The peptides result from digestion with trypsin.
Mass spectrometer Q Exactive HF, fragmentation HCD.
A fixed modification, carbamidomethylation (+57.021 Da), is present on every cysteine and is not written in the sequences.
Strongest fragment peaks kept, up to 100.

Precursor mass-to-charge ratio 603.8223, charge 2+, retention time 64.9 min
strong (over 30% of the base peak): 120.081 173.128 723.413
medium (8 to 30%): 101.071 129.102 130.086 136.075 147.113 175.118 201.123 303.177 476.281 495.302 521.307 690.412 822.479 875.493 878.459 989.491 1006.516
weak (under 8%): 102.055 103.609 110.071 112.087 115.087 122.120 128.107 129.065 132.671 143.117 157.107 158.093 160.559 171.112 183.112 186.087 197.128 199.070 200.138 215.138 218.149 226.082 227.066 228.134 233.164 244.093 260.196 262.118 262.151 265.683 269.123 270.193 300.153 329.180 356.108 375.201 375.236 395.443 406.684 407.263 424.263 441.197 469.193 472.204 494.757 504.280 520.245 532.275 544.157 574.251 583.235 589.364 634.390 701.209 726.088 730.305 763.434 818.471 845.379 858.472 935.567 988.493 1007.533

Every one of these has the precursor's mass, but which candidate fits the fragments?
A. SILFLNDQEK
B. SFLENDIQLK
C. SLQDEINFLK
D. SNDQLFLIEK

Selected: C, SLQDEINFLK.

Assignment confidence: 99%
Explained peaks: 147.113 y1+, 260.196 y2+, 407.263 y3+, 521.307 y4+, 634.390 y5+, 763.434 y6+, 878.459 y7+, 1006.516 y8+, 201.123 b2+, 329.180 b3+, 129.102 y1-H2O+, 130.086 y1-NH3+, 504.280 y4-NH3+, 989.491 y8-NH3+, 494.757 y8-H2O++, 183.112 b2-H2O+, 173.128 a2+, 200.138 IN-CO internal, 228.134 IN internal, 244.093 QD internal, 262.118 NF internal, 375.201 INF internal, 472.204 DEIN internal, 101.071 imm(Q), 102.055 imm(E), 120.081 imm(F)